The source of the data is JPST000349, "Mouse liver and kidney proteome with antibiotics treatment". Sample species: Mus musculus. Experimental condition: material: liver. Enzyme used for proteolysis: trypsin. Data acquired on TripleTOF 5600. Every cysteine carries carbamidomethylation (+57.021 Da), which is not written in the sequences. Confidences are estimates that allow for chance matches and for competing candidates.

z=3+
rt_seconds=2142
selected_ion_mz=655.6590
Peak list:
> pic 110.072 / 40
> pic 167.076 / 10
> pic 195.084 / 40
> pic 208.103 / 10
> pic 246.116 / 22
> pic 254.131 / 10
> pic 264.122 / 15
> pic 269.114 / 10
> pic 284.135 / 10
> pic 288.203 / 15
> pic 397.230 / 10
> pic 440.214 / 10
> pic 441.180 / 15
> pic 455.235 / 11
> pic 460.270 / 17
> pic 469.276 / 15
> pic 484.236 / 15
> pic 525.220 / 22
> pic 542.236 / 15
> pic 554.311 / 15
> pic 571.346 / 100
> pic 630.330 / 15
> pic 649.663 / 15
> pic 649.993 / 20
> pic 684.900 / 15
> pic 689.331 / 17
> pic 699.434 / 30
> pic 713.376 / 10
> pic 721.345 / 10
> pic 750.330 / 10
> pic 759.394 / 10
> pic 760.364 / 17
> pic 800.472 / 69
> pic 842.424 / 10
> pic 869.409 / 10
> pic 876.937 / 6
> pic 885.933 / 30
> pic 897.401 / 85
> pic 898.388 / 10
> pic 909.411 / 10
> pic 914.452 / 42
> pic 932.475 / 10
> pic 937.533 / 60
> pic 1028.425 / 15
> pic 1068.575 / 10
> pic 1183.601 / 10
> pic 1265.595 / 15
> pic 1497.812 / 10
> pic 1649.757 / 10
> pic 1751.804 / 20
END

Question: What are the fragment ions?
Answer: b9 at 897.40 | y6 at 800.47 | y7 at 937.53 | y16^2 at 914.45 | b2 at 195.08 | imm(H) at 110.07 | y15^2 at 885.93 | y5 at 699.43 | b5 at 525.22 | precursor-NH3^3 at 649.99 | y7-H2O^2 at 460.27 | y2 at 288.20 | y4-NH3 at 554.31 | b10 at 1028.43 | y7^2 at 469.28 | precursor-H2O^3 at 649.66 | y9 at 1183.60 | y14^2 at 842.42 | y8 at 1068.58 | y15-H2O^2 at 876.94

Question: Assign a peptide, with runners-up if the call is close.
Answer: HGSWGSGLDMHTKPWIR
Conf.: secure, 99%
Not ruled out: none close